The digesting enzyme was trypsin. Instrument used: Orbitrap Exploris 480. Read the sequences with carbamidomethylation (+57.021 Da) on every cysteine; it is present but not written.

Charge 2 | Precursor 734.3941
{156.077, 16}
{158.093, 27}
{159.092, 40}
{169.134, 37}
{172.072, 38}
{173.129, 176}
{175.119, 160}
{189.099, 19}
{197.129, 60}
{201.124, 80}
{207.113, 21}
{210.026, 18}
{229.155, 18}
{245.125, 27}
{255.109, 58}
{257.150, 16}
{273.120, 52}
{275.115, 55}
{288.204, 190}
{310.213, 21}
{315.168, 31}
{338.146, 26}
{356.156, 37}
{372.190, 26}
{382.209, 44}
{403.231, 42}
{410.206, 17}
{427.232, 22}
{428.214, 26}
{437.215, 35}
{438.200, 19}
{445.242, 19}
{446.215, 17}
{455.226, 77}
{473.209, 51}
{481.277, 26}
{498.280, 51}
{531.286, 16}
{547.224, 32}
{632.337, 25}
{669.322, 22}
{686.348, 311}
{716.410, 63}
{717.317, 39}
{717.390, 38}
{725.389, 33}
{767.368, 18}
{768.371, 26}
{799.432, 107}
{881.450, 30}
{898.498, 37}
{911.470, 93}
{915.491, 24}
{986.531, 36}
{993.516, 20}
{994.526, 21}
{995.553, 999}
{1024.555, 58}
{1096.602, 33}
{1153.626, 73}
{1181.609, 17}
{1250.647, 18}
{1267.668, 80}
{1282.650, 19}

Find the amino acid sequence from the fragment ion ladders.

The precursor, m/z 734.3941 with charge state 2+, has neutral mass 1466.774 Da.

The y-ion series, read from the C-terminus, with a start of 19.018 (water plus a proton):
y1 175.119: +156.101 = R
y2 288.204: +113.085 = L/I
y3 403.231: +115.027 = D
y ion 686.348: +283.117 = a gap, perhaps P + W
y ion 799.432: +113.084 = L/I
y ion 898.498: +99.066 = V
y ion 995.553: +97.055 = P
y ion 1096.602: +101.049 = T
y ion 1153.626: +57.024 = G
y ion 1267.668: +114.042 = N
Intact peptide (MH+) less the final y ion: 200.11 = a gap, perhaps L/I + S, or T + V

b series | from N-terminus | start H+ (1.007):
b2 201.124: +200.117 = a gap, perhaps L/I + S, or T + V
b3 315.168: +114.044 = N
b4 372.190: +57.022 = G

Combined: [200.117]NGTPVL[283.117]DLR. These steps give only the mass of each gap. I and L are not distinguished.

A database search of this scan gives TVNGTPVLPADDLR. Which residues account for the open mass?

Gap 200.117 -> TV (200.116)
Gap 283.117 -> PAD (283.117)
Whole peptide: calculated 1466.773 Da, measured 1466.774.

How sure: 0.99
Marked peaks: 175.119 = y1 | 288.204 = y2 | 403.231 = y3 | 686.348 = y6 | 799.432 = y7 | 898.498 = y8 | 995.553 = y9 | 498.280 = y9^2 | 1096.602 = y10 | 1153.626 = y11 | 1267.668 = y12 | 201.124 = b2 | 315.168 = b3 | 372.190 = b4 | 158.093 = y1-17 | 669.322 = y6-17 | 1250.647 = y12-17 | 455.226 = b5-18 | 173.129 = a2 | 725.389 = precursor-18^2 | 169.134 = int(PV-28) | 172.072 = int(NG) | 197.129 = int(PV) | 255.109 = int(NGT-18) | 273.120 = int(NGT) | 310.213 = int(PVL)